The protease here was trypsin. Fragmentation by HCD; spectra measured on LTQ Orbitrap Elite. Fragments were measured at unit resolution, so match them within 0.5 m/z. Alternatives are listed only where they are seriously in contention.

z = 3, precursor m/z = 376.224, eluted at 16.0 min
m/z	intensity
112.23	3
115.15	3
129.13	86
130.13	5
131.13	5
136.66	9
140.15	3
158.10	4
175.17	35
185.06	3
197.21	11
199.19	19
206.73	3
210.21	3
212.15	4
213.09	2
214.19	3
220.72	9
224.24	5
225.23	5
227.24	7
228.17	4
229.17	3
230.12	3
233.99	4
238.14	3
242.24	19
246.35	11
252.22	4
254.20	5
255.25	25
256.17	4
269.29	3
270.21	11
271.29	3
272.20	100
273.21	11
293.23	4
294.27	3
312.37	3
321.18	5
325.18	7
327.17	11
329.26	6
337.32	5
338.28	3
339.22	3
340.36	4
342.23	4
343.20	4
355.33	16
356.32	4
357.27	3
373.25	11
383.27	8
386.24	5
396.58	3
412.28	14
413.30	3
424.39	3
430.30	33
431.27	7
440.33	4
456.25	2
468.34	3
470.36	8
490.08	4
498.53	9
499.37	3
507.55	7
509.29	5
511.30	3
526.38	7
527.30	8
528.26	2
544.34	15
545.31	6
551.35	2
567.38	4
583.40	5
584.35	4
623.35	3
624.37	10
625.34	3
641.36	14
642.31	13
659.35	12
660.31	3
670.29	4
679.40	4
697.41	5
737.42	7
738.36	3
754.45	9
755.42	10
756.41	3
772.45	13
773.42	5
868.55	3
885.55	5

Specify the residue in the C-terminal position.
Arginine (R)

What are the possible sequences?
IKIIDNGTPR (high)

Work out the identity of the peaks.
175.17 [y1]; 272.20 [y2]; 136.66 [y2^2]; 373.25 [y3]; 430.30 [y4]; 544.34 [y5]; 659.35 [y6]; 772.45 [y7]; 885.55 [y8]; 242.24 [b2]; 355.33 [b3]; 583.40 [b5]; 697.41 [b6]; 754.45 [b7]; 255.25 [y2-17]; 412.28 [y4-18]; 527.30 [y5-17]; 641.36 [y6-18]; 755.42 [y7-17]; 498.53 [y9-18^2]; 224.24 [b2-18]; 225.23 [b2-17]; 337.32 [b3-18]; 431.27 [y4 iso1]; 528.26 [y5-17 iso1]; 545.31 [y5 iso1]; 660.31 [y6 iso1]; 756.41 [y7-17 iso1]; 773.42 [y7 iso1]

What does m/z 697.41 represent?
That peak, m/z 697.41, is b6: the first 6 residues (IKIIDN), charge 1+.

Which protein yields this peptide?
Large ribosomal subunit protein bL28 (rpmB, B8I388, Ruminiclostridium cellulolyticum), residues 35 to 44.